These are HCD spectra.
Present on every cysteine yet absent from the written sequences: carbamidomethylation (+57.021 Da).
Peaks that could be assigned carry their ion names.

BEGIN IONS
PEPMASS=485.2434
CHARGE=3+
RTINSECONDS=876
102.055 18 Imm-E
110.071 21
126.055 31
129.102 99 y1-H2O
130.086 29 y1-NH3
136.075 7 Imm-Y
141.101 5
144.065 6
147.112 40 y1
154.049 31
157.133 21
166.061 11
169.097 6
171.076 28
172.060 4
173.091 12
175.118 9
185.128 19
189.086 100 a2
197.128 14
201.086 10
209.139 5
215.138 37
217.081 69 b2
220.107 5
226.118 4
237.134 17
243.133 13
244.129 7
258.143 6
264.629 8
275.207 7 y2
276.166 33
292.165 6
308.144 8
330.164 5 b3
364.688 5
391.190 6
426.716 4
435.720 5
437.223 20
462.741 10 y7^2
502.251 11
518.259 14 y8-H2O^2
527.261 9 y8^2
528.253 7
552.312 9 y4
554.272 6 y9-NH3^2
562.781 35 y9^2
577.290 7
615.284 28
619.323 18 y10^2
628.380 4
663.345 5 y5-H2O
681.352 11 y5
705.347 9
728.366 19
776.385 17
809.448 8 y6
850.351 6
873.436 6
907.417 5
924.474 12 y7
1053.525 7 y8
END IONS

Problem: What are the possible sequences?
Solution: {"SELAEDKENYKK": 0.99}